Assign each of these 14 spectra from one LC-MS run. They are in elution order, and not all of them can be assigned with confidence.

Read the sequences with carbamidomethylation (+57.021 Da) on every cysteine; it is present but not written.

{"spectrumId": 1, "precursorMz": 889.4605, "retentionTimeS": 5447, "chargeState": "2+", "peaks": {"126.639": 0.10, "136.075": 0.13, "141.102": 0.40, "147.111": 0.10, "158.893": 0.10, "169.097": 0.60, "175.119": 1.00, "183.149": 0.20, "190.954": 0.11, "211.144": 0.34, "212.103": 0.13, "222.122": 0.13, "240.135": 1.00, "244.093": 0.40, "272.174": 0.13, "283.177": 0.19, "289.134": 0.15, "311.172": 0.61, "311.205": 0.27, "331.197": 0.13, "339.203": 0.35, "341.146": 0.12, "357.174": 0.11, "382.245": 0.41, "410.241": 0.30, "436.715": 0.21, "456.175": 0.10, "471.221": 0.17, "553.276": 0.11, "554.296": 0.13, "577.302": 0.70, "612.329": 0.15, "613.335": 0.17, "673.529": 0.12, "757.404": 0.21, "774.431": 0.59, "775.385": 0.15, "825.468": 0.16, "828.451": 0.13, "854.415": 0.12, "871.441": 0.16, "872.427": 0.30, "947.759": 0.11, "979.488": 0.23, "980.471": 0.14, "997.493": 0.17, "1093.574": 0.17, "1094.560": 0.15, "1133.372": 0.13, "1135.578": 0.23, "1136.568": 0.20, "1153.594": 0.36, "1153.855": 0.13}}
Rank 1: APAAVVDPLAPEEEGRR selected as M+1
Probability correct: 90%
Could also be: none
Calculated mass: 1775.9166 Da; Protein match: Uncharacterized protein (CHLRE_01g025400v5, A0A2K3E6E5); Species: Chlamydomonas reinhardtii; Precursor neutral mass: 1776.906 Da (M+1 peak); Order not fixed by the main ion series: A1-P2, V6-D7, P8-A10, P11-R16
Annotated peaks:
- 141.102: a2
- 169.097: b2
- 175.119: y1
- 183.149: PL-CO internal
- 211.144: PL internal
- 222.122: b3-H2O
- 240.135: b3
- 283.177: a4
- 311.172: b4
- 339.203: PAAV internal
- 382.245: a5
- 410.241: b5
- 577.302: y10²⁺
- 854.415: y7-H2O
- 872.427: y7
- 1135.578: y10-H2O
- 1136.568: y10-NH3
- 1153.594: y10

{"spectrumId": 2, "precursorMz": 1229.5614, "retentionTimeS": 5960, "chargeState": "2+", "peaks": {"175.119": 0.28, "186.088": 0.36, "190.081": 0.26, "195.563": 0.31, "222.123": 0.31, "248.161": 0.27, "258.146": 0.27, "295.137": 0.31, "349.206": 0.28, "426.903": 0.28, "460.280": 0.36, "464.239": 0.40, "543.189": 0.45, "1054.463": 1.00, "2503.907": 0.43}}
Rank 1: AAVSDGFGAEAQEVAPGASYDDTTK selected as M+1
Probability correct: 60%
Could also be: none of these - 40%
Precursor neutral mass: 2457.108 Da (M+1 peak)
Annotated peaks:
- 248.161: y2
- 258.146: AVS internal
- 349.206: y3
- 464.239: y4
- 1054.463: y10

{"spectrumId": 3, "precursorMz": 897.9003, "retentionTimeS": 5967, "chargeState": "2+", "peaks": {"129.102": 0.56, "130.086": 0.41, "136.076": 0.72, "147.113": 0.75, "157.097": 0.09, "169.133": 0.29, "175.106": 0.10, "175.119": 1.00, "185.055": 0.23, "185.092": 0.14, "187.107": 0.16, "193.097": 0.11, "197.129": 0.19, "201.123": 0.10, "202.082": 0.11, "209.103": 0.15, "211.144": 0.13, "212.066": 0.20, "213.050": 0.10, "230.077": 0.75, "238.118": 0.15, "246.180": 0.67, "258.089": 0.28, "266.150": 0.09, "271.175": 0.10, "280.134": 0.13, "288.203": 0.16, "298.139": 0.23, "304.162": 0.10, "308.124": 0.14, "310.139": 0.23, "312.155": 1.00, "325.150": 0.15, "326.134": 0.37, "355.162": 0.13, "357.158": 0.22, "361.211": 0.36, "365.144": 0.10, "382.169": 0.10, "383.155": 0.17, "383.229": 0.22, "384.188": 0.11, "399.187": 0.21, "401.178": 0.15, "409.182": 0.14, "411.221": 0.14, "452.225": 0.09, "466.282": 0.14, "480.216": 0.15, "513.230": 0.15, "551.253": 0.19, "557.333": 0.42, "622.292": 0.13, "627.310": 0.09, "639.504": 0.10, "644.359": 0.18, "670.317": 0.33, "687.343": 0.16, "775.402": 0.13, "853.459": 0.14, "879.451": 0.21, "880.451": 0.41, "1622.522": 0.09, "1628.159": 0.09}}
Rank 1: no confident match
Precursor neutral mass: 1793.786 Da

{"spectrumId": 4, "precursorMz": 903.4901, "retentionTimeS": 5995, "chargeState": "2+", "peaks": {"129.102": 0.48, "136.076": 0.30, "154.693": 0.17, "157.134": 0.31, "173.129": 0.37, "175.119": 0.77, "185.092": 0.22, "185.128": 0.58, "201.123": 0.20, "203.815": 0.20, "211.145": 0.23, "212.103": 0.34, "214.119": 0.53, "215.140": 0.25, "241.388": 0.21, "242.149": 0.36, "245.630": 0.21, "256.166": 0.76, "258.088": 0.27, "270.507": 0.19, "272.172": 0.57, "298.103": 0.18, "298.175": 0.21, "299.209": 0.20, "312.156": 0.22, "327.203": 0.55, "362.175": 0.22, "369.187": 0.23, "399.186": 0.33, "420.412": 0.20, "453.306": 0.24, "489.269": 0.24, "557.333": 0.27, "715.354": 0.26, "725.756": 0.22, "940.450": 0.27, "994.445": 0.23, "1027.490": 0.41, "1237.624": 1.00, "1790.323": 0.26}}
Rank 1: LAAALQPLSGPAGGASGPNR selected as M+1
Probability correct: 90%
Could also be: none
Calculated mass: 1803.9591 Da; Protein match: EF-hand domain-containing protein (CHLRE_03g144607v5, A0A2K3DV58); Species: Chlamydomonas reinhardtii; Precursor neutral mass: 1804.966 Da (M+1 peak); Order not fixed by the main ion series: L1-A2, L5-Q6, P7-L8, G10-A12, G13-N19
Annotated peaks:
- 157.134: a2
- 175.119: y1
- 185.128: b2
- 214.119: AAA internal
- 256.166: b3
- 298.175: PLS internal
- 299.209: a4
- 327.203: b4
- 369.187: y3-NH3
- 715.354: y8
- 940.450: y11
- 1027.490: y12
- 1237.624: y14

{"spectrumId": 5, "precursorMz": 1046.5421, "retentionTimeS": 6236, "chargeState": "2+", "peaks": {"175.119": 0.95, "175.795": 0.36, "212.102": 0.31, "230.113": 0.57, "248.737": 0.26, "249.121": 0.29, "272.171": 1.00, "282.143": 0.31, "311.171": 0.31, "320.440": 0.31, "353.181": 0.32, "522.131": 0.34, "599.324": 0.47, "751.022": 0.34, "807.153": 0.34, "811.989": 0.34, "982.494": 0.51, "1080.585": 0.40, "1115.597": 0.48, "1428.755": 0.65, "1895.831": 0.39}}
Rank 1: AGTVSTFGQQSLSTKPTEPR
Probability correct: 90%
Could also be: none
Calculated mass: 2091.0596 Da; Protein match: Uncharacterized protein (CHLRE_12g517050v5, A8J6A9); Species: Chlamydomonas reinhardtii; Precursor neutral mass: 2091.070 Da; Order not fixed by the main ion series: A1-G2, V4-F7, G8-Q10, S11-K15, P16-E18
Annotated peaks:
- 175.119: y1
- 212.102: b3-H2O
- 230.113: b3
- 249.121: TF internal
- 272.171: y2
- 311.171: b4-H2O
- 599.324: y5
- 982.494: y18²⁺
- 1115.597: y10
- 1428.755: y13

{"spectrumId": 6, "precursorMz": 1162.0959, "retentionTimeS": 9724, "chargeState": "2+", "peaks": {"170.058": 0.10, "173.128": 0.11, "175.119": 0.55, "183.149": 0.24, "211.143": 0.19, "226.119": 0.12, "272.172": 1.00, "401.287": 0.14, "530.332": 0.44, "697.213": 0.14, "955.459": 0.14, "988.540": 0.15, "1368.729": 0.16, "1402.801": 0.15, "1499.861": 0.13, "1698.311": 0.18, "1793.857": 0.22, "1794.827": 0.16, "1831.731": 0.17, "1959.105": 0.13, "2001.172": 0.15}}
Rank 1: GICPIREELYAQTFDELIR
Probability correct: 60%
Could also be: none of these - 40%
Precursor neutral mass: 2322.177 Da
Annotated peaks:
- 175.119: y1
- 401.287: y3
- 530.332: y4
- 955.459: b8
- 1368.729: y11
- 1793.857: b15

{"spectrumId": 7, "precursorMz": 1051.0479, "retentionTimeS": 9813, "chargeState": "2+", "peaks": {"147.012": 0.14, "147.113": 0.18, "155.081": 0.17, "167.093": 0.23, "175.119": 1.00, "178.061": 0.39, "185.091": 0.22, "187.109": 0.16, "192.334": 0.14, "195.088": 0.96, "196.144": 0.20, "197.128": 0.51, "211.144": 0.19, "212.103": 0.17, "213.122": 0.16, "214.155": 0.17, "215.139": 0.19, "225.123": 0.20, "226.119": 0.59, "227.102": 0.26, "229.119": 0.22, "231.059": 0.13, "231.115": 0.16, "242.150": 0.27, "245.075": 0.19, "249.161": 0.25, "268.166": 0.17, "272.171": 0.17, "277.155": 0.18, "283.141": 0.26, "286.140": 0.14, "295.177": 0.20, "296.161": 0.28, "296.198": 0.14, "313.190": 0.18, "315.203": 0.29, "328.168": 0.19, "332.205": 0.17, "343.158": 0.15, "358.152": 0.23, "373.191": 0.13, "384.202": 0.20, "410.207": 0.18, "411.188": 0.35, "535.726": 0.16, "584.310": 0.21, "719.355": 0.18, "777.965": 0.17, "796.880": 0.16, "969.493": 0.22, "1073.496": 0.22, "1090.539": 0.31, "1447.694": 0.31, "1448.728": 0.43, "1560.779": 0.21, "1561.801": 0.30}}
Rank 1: QLADLIDEINKEQTSLDR
Probability correct: 85%
Could also be: none of these - 15%
Calculated mass: 2100.0699 Da; Precursor neutral mass: 2100.081 Da; Order not fixed by the main ion series: Q1-L2, D4-L5, D7-I9, N10-E12, Q13-D17
Annotated peaks:
- 175.119: y1
- 214.155: a2
- 225.123: b2-NH3
- 242.150: b2
- 295.177: b3-H2O
- 296.161: b3-NH3
- 313.190: b3
- 410.207: b4-H2O
- 411.188: b4-NH3
- 719.355: y6
- 1090.539: y9
- 1447.694: y12
- 1560.779: y13

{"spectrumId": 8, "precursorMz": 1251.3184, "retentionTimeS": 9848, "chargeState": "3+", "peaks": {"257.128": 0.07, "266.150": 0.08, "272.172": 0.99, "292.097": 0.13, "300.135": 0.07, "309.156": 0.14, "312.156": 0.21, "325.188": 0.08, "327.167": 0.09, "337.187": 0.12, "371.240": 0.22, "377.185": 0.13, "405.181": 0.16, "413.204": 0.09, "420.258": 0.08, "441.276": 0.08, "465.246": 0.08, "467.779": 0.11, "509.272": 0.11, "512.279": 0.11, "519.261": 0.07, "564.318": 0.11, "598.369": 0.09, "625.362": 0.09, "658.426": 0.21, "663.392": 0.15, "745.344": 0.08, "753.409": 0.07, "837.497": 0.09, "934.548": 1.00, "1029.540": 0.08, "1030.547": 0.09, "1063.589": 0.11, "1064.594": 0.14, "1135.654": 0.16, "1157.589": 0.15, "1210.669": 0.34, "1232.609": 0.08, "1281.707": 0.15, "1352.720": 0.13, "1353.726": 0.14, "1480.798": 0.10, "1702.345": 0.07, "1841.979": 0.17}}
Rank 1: SM(ox)GLPVDTVLQPQTVTAAAASSQGAAAFEPPAAGAVVPR selected as M+2
Probability correct: 85%
Could also be: none of these - 15%
Calculated mass: 3748.9094 Da; Protein match: Uncharacterized protein (CHLRE_01g012800v5, A8HPD5); Species: Chlamydomonas reinhardtii; Precursor neutral mass: 3750.933 Da (M+2 peak); Order not fixed by the main ion series: S1-G3, P5-L10, P12-Q23, G24-A26, P31-A33, G34-V36, P38-R39
Annotated peaks:
- 266.150: PPA internal
- 272.172: y2
- 292.097: b3
- 309.156: PQT-H2O internal
- 312.156: PVD internal
- 327.167: PQT internal
- 337.187: PPAA internal
- 371.240: y3
- 377.185: a4
- 405.181: b4
- 413.204: PVDT internal
- 465.246: PPAAGA internal
- 467.779: y10²⁺
- 598.369: y6
- 625.362: PVDTVL internal
- 837.497: y9
- 934.548: y10
- 1029.540: b10
- 1030.547: b10 M+1
- 1063.589: y11
- 1064.594: y11 M+1
- 1157.589: b11
- 1210.669: y12
- 1281.707: y13
- 1480.798: y16

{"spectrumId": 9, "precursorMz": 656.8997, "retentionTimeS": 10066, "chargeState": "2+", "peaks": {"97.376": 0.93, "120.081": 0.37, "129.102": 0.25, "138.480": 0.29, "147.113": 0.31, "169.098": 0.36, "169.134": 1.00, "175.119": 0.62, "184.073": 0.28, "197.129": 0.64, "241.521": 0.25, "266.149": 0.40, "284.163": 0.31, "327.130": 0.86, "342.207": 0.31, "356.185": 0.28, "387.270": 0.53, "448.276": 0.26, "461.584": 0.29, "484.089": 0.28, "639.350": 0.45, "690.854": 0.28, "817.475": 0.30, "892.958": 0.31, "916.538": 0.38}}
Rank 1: PVSIVTLTDVLR
Probability correct: 99%
Could also be: none
Calculated mass: 1311.7762 Da; Protein match: CBS domain-containing protein (CHLRE_12g528000v5, A8J5B8); Species: Chlamydomonas reinhardtii; Precursor neutral mass: 1311.785 Da; Order not fixed by the main ion series: P1-V2, T6-D9, V10-L11
Annotated peaks:
- 169.134: a2
- 175.119: y1
- 197.129: b2
- 266.149: b3-H2O
- 284.163: b3
- 387.270: y3
- 817.475: y7
- 916.538: y8

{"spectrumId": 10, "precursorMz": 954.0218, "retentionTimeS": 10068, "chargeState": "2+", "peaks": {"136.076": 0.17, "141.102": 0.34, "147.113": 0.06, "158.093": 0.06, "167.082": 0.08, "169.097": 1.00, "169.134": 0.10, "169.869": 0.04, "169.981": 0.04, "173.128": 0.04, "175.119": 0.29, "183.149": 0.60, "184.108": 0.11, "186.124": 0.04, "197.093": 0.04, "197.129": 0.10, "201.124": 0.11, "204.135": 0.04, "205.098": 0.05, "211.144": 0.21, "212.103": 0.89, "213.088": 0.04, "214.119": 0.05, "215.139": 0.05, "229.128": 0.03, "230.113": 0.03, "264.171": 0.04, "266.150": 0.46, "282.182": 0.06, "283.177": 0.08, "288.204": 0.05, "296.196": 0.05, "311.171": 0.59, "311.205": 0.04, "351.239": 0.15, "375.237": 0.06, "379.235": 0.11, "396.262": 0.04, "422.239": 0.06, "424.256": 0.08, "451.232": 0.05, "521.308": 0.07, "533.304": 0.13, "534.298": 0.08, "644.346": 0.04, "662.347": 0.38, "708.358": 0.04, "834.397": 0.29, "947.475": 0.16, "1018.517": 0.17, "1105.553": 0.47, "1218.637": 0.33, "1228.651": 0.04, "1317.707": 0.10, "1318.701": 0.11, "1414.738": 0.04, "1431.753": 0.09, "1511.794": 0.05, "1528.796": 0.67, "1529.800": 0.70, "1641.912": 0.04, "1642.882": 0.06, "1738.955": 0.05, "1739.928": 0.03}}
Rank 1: PAPLPNVLSALGDESASLR
Probability correct: 99%
Could also be: none
Calculated mass: 1906.0160 Da; Protein match: Uncharacterized protein (CHLRE_16g680342v5, A0A2K3CVY4); Species: Chlamydomonas reinhardtii; Precursor neutral mass: 1906.029 Da; Order not fixed by the main ion series: P1-A2, G12-D13, S15-A16
Annotated peaks:
- 141.102: a2
- 158.093: y1-NH3
- 169.097: b2
- 173.128: LS-CO internal
- 175.119: y1
- 183.149: PL-CO internal
- 184.108: PN-CO internal
- 186.124: NV-CO internal
- 201.124: LS internal
- 211.144: PL internal
- 212.103: PN internal
- 214.119: NV internal
- 266.150: b3
- 282.182: APL internal
- 288.204: y2
- 311.171: PNV internal
- 351.239: a4
- 375.237: y3
- 379.235: b4
- 422.239: PLPN internal
- 424.256: LPNV internal
- 521.308: PLPNV internal
- 533.304: y5
- 644.346: y6-H2O
- 662.347: y6
- 834.397: y8
- 947.475: y9
- 1018.517: y10
- 1105.553: y11
- 1218.637: y12
- 1228.651: b13-NH3
- 1317.707: y13
- 1318.701: y13 M+1
- 1414.738: y14-NH3
- 1431.753: y14
- 1511.794: y15-NH3
- 1528.796: y15
- 1529.800: y15 M+1
- 1738.955: y17

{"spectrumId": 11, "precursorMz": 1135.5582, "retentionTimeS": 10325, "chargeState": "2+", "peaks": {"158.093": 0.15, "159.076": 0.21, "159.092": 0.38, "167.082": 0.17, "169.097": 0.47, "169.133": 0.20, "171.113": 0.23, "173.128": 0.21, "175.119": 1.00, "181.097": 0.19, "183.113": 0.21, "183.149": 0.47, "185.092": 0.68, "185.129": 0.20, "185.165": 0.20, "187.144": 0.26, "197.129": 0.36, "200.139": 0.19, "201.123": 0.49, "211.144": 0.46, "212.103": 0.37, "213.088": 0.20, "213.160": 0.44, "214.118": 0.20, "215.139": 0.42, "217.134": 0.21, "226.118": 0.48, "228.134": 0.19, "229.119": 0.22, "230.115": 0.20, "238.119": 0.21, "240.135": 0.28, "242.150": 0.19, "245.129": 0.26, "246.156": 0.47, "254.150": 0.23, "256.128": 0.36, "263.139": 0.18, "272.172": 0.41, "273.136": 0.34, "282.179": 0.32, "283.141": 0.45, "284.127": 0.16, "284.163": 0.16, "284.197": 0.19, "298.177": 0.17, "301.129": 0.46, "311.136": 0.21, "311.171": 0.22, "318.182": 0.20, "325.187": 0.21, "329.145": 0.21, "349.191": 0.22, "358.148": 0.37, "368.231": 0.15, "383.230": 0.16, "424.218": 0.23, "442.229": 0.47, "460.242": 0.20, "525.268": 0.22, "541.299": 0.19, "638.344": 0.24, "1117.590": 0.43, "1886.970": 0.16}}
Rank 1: no confident match
Precursor neutral mass: 2269.102 Da

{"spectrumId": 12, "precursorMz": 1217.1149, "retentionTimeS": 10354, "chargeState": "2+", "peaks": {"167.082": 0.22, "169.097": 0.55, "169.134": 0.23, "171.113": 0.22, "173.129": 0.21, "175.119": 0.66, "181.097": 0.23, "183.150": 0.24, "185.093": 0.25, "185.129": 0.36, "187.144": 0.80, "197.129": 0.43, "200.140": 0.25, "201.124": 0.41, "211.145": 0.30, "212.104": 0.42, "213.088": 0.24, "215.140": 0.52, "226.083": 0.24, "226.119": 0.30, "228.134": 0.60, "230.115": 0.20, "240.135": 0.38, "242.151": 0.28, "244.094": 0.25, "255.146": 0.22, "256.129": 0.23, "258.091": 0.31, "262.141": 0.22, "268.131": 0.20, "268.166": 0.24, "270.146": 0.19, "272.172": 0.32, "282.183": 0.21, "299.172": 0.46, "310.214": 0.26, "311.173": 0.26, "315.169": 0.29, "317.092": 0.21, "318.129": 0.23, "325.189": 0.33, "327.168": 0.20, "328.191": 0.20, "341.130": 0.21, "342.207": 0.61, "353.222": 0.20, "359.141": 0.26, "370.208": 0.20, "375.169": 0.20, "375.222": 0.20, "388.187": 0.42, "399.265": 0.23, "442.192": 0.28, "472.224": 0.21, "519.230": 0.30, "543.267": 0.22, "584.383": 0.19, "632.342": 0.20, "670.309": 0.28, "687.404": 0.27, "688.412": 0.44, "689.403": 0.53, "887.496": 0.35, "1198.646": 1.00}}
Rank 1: ALPAASDLDLAGYDSVLEWALDK
Probability correct: 25%
Could also be: ASAAAGGGGPLLPAASAHASSSGRAAGGR - 25%; none of these - 50%
Precursor neutral mass: 2432.215 Da
Annotated peaks under the best match:
- 185.129: b2
- 262.141: y2
- 282.183: b3
- 353.222: b4
- 375.222: y3
- 632.342: y5

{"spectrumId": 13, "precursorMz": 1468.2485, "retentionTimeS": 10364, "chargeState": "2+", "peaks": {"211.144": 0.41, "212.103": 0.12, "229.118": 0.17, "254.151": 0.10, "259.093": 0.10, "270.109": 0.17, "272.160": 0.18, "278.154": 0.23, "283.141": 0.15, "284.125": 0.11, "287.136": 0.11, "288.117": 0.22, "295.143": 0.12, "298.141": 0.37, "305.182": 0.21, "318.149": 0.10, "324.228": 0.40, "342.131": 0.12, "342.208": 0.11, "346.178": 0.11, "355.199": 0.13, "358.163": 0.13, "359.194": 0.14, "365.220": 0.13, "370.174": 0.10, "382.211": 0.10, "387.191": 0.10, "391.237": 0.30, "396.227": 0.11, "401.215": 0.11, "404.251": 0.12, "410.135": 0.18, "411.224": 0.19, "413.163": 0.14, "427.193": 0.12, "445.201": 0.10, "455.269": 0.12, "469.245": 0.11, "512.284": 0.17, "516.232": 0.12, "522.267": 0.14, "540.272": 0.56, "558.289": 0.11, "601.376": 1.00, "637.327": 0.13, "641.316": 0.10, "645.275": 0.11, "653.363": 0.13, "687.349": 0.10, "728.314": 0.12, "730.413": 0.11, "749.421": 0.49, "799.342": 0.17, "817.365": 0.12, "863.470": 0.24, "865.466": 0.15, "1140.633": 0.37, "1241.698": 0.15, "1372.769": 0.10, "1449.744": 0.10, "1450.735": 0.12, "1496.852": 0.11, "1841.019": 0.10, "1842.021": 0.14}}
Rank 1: ATDVEETAVM(ox)FDIAALTPAELEPILMK selected as M+1
Probability correct: 90%
Could also be: none
Calculated mass: 2933.4654 Da; Precursor neutral mass: 2934.482 Da (M+1 peak); Order not fixed by the main ion series: A1-D3, T7-A8, V9-I13, A14-L16, P18-L21, P23-I24, M26-K27
Annotated peaks:
- 254.151: TAV-H2O internal
- 270.109: b3-H2O
- 272.160: TAV internal
- 278.154: y2
- 288.117: b3
- 298.141: PAE internal
- 318.149: AVM(ox) internal
- 324.228: PIL internal
- 358.163: VEE internal
- 359.194: a4
- 387.191: b4
- 391.237: y3
- 411.224: PAEL internal
- 455.269: PILM internal
- 516.232: b5
- 540.272: PAELE internal
- 601.376: y5
- 645.275: b6
- 728.314: b7-H2O
- 730.413: y6
- 799.342: b8-H2O
- 817.365: b8
- 1140.633: y10
- 1241.698: y11
- 1496.852: y14

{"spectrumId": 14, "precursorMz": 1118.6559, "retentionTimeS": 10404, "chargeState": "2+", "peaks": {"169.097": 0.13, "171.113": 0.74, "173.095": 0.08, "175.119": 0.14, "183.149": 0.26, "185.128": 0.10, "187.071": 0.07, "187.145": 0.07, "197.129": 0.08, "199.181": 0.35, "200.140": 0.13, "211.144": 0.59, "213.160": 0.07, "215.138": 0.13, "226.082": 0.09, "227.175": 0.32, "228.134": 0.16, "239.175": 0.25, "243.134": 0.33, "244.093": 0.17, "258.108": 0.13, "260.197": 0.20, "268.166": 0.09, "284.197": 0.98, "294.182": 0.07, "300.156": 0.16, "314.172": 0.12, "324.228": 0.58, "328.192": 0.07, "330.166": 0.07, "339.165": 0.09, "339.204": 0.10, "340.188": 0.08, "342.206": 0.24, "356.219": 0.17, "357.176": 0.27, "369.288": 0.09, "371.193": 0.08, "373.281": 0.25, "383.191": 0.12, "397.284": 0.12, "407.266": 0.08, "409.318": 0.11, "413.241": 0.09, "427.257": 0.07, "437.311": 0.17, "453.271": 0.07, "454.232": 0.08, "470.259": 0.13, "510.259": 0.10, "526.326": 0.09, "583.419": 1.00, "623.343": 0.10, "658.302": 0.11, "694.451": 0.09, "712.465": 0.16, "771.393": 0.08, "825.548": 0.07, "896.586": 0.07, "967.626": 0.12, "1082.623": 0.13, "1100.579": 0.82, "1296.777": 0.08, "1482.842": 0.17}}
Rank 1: AVLLENIGETLDAALEPLLLK selected as M+1
Probability correct: 95%
Could also be: none
Calculated mass: 2234.2774 Da; Protein match: Uncharacterized protein (CHLRE_09g392282v5, A0A2K3DE97); Species: Chlamydomonas reinhardtii; Precursor neutral mass: 2235.297 Da (M+1 peak); Order not fixed by the main ion series: N6-I7, G8-E9, T10-D12, P17-L18, L20-K21
Annotated peaks:
- 171.113: b2
- 258.108: DAA internal
- 260.197: y2
- 284.197: b3
- 300.156: IGE internal
- 314.172: ALE internal
- 324.228: PLL internal
- 330.166: TLD internal
- 339.165: LEN-H2O internal
- 340.188: LEP internal
- 356.219: LLE internal
- 357.176: LEN internal
- 369.288: a4
- 371.193: LDAA internal
- 373.281: y3
- 397.284: b4
- 437.311: PLLL internal
- 453.271: LEPL internal
- 470.259: LLEN internal
- 526.326: b5
- 583.419: y5
- 623.343: b6-NH3
- 694.451: y6-H2O
- 712.465: y6
- 825.548: y7
- 896.586: y8
- 967.626: y9
- 1082.623: y20²⁺
- 1296.777: y12
- 1482.842: y14

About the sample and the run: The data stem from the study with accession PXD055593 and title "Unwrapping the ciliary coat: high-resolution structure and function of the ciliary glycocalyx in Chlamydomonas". The sample was taken from Chlamydomonas reinhardtii. The study characterises the ciliary glycocalyx of Chlamydomonas reinhardtii, whose main component is the mucin-like glycoprotein FMG1B, using cryo-EM, cryo-ET and proteomics, and compares wild type with fmg1b and fmg1a-fmg1b mutants. The runs deposited here are in-source CID LC-MS/MS analyses of isolated cilia from the wild-type strain, used to identify N-glycosites of FMG1B. Sample conditions: strain: M32; genotype: wild type; material: isolated cilia. Cleavage enzyme: trypsin. MS2 spectra: HCD, acquired on Q Exactive HF.